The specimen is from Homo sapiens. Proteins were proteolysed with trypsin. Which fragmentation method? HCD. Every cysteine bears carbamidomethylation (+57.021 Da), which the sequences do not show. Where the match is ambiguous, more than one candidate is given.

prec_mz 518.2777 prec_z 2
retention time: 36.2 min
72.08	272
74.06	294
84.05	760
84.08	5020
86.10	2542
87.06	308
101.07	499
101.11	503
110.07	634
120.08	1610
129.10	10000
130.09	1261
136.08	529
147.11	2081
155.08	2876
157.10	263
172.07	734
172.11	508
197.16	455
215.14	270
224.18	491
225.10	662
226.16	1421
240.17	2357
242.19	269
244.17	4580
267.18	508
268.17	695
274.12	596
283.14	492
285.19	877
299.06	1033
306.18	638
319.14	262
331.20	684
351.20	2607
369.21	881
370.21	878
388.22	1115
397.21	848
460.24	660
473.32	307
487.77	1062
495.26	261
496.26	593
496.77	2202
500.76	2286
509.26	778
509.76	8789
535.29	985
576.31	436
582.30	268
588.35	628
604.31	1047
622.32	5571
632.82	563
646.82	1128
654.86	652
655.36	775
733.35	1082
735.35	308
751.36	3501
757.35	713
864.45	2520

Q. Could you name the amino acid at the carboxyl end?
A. Lysine (K).

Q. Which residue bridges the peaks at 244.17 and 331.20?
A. With a residue mass of 87.03, serine (S) matches the gap of 87.03.

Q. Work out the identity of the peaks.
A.
m/z 147.11: y1
m/z 244.17: y2
m/z 331.20: y3
m/z 388.22: y4
m/z 535.29: y5
m/z 622.32: y6
m/z 751.36: y7
m/z 864.45: y8
m/z 172.11: b1
m/z 285.19: b2
m/z 129.10: y1-18
m/z 130.09: y1-17
m/z 226.16: y2-18
m/z 370.21: y4-18
m/z 604.31: y6-18
m/z 733.35: y7-18
m/z 267.18: b2-18
m/z 268.17: b2-17
m/z 397.21: b3-17
m/z 509.76: precursor-17^2
m/z 84.05: immonium E-18
m/z 84.08: immonium K-17
m/z 86.10: immonium L/I
m/z 101.11: immonium K
m/z 120.08: immonium F

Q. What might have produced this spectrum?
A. (+43.01)-KIESFGSPK
Est. probability: 99%

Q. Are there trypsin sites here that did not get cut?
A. Count: 1. Location: after K1.

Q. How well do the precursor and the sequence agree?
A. The computed m/z is 518.2771; the error is therefore +1.1 ppm.

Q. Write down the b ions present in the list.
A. b1 and b2.

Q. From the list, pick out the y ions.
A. y1, y2, y3, y4, y5, y6, y7 and y8.